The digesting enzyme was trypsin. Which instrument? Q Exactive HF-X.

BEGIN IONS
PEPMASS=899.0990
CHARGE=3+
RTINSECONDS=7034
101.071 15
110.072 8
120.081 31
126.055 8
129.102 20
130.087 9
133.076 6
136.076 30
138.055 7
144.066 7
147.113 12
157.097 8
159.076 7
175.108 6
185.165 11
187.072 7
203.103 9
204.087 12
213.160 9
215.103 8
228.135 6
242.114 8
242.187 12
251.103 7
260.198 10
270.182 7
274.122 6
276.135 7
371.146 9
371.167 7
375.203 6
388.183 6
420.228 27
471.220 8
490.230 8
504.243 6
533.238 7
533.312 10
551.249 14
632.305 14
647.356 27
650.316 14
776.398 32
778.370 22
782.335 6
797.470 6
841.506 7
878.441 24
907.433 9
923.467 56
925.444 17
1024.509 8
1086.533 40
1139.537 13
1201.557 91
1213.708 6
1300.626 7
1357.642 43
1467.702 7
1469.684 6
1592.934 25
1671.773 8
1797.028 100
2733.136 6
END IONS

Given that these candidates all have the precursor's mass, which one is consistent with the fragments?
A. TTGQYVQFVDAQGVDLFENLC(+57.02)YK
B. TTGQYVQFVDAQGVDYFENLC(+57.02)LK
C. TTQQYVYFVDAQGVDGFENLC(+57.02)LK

Best fit: B
Matches among the b and y ions: 14 for A, 20 for B and 8 for C.

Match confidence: confident, 99%
Peak annotations:
Imm-Q: 101.071
Imm-F: 120.081
y1-H2O: 129.102
y1-NH3: 130.087
Imm-Y: 136.076
y1: 147.113
int. GV: 157.097
int. TG: 159.076
a2: 175.108
int. DA: 187.072
b2: 203.103
int. VD: 215.103
int. VQ: 228.135
b3-H2O: 242.114
y2-H2O: 242.187
y2: 260.198
int. LC(+57.02): 274.122
int. QF: 276.135
int. VQF: 375.203
b4: 388.183
y3: 420.228
int. QFVD: 490.230
int. FENL: 504.243
b5-H2O: 533.238
y4: 533.312
b5: 551.249
b6-H2O: 632.305
y5: 647.356
b6: 650.316
y6: 776.398
b7: 778.370
b8-H2O: 907.433
y7: 923.467
b8: 925.444
b9: 1024.509
y8: 1086.533
b10: 1139.537
y9: 1201.557
y10: 1300.626
y11: 1357.642
y12-H2O: 1467.702
y14: 1671.773